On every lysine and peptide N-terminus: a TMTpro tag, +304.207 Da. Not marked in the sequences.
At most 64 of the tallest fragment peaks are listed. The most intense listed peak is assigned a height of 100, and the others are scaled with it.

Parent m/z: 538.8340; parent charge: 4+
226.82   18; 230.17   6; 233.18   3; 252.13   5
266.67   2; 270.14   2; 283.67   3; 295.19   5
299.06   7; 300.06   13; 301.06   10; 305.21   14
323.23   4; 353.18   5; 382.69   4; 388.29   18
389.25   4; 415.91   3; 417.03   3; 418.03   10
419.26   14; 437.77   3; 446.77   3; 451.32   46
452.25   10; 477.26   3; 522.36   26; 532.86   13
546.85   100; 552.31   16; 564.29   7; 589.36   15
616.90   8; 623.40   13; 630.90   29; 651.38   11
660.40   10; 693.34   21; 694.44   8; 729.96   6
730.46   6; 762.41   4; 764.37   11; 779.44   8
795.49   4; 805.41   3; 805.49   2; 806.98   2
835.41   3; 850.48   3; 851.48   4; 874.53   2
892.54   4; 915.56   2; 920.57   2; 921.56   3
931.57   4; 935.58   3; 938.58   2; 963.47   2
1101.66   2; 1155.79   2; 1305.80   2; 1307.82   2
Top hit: NLGAKPAPTATAK
Assignment confidence: fairly high
Formula: C78[13C]21H169N19[15N]6O26
Precursor error: -6.0 ppm
Share of listed intensity explained: 52%
Bonds covered: 10 of 12
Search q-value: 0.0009
Source protein: Putative serine/threonine protein phosphatase (Bd2641, Q6MJX5)
Position in protein: 138-150
Species: Bdellovibrio bacteriovorus
Matched peaks:
546.85  b5^2+
451.32  y1
630.90  b7^2+
522.36  y2
589.36  b3
419.26  b1
305.21  cleaved tag
623.40  y3
660.40  b4
694.44  y4
252.13  int(APT-H2O)
892.54  y6
795.49  y5
437.77  y6-H2O^2+
446.77  y6^2+
270.14  int(APT)
874.53  y6-H2O
806.98  b11-H2O^2+
Probable second peptide in the scan: DGSEAAQVYITR [z=3] - y3 389.25, b2 477.26, y4 552.31, b3 564.29, y5 651.38, b4 693.34, b5 764.37, y6 779.44, b6 835.41, y7 850.48, b7 963.47

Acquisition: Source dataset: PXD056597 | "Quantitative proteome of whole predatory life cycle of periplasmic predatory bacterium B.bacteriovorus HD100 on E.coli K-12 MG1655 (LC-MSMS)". This sample is of Bdellovibrio bacteriovorus HD100 origin. Experimental condition: strain: HD100 and K-12 MG1655; material: cell pellet; genotype: wild type; medium: Ca/HEPES buffer. Peptides were generated by digestion with trypsin. Analysis was carried out on Orbitrap Fusion Lumos.